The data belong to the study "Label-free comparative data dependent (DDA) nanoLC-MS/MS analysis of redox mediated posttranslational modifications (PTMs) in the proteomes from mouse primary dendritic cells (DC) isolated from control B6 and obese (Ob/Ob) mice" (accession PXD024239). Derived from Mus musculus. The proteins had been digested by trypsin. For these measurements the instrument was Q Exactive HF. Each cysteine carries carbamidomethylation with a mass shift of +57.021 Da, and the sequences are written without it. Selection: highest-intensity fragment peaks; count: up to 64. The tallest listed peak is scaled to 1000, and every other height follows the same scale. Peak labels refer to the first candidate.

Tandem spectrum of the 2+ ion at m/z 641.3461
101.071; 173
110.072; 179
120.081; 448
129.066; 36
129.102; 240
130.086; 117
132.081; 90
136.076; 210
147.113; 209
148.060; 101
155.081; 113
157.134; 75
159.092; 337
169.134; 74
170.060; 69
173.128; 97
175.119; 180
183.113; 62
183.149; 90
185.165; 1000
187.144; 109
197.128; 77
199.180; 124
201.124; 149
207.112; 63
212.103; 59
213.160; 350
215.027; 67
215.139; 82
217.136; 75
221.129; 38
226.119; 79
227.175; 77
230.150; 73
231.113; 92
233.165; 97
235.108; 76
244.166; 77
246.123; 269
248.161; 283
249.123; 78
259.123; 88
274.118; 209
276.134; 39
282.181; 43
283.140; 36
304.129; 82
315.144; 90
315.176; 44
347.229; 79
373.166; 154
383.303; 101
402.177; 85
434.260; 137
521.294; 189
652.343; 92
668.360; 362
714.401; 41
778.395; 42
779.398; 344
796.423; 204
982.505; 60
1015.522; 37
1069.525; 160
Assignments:
147.113 → y1 +K
248.161 → y2 +T
347.229 → y3 +V
434.260 → y4 +S
521.294 → y5 +S
668.360 → y6 +F
796.423 → y7 +Q
982.505 → y8 +W
1069.525 → y9 +S
213.160 → b2 +VL
129.102 → y1-H2O
130.086 → y1-NH3
230.150 → y2-H2O
778.395 → y7-H2O
779.398 → y7-NH3
282.181 → b3-H2O
185.165 → a2
173.128 → int(LS-CO)
183.113 → int(LS-H2O)
201.124 → int(LS)
207.112 → int(FS-CO)
235.108 → int(FS)
246.123 → int(SW-CO)
274.118 → int(SW)
276.134 → int(QF)
315.144 → int(WQ)
402.177 → int(SWQ)
101.071 → immonium Q
120.081 → immonium F
159.092 → immonium W
Best match: VLSWQFSSVTK
Est. probability: 99%
Modified residues: none | Precursor error: +0.9 ppm | Matched intensity: 66% | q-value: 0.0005 | Source protein: Signal transducer and activator of transcription 1 (Stat1, P42225) | Residues: 501-511